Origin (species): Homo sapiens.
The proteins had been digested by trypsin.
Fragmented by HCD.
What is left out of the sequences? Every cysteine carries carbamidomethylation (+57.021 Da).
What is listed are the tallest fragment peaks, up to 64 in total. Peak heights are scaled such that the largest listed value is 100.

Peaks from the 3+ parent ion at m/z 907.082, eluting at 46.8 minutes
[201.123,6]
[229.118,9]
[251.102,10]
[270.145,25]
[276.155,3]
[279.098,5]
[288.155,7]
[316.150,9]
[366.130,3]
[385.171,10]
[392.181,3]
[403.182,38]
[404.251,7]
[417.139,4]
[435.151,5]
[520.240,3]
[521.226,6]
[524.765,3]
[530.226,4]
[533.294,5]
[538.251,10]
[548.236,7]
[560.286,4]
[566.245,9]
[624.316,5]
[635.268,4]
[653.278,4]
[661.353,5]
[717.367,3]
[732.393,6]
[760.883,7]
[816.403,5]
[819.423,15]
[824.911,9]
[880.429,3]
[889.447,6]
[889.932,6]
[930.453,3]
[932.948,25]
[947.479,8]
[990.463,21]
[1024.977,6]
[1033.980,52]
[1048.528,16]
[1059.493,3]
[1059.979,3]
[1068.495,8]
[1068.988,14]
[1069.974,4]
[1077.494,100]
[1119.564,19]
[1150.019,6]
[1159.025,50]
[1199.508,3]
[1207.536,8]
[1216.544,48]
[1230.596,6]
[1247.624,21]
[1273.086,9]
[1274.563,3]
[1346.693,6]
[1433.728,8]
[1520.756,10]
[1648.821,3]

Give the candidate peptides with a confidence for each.
SSLDYSSDSEQSSVQATQSAQEKEK (near certain, 99%)

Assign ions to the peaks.
201.12: int. SL | 229.12: int. LD | 251.10: int. YS | 270.15: b3-18 | 276.16: y2 | 279.10: int. DY | 288.16: b3 | 316.15: int. SLD | 366.13: int. DYS | 385.17: b4-18 | 392.18: int. LDY | 403.18: b4 | 404.25: y3 | 524.77: y9^2 | 533.29: y4 | 538.25: a5 | 548.24: b5-18 | 560.29: y10^2 | 566.25: b5 | 624.32: y11^2 | 635.27: b6-18 | 653.28: b6 | 661.35: y5 | 717.37: y13^2 | 732.39: y6 | 760.88: y14^2 | 816.40: y15-17^2 | 819.42: y7 | 824.91: y15^2 | 880.43: y16-18^2 | 930.45: y8-17 | 932.95: y17^2 | 947.48: y8 | 990.46: y18^2 | 1024.98: y19-18^2 | 1033.98: y19^2 | 1048.53: y9 | 1068.50: y20-18^2 | 1068.99: y20-17^2 | 1077.49: y20^2 | 1119.56: y10 | 1150.02: y21-18^2 | 1159.03: y21^2 | 1207.54: y22-18^2 | 1216.54: y22^2 | 1230.60: y11-17 | 1247.62: y11 | 1273.09: y23^2 | 1346.69: y12 | 1433.73: y13 | 1520.76: y14 | 1648.82: y15

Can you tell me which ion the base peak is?
The ion y20^2 gives the peak at m/z 1077.494; it corresponds to the last 20 residues (SSDSEQSSVQATQSAQEKEK), charge 2+.

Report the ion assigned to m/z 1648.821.
m/z 1648.821 is due to y15, that is, the last 15 residues (QSSVQATQSAQEKEK), charge 1+.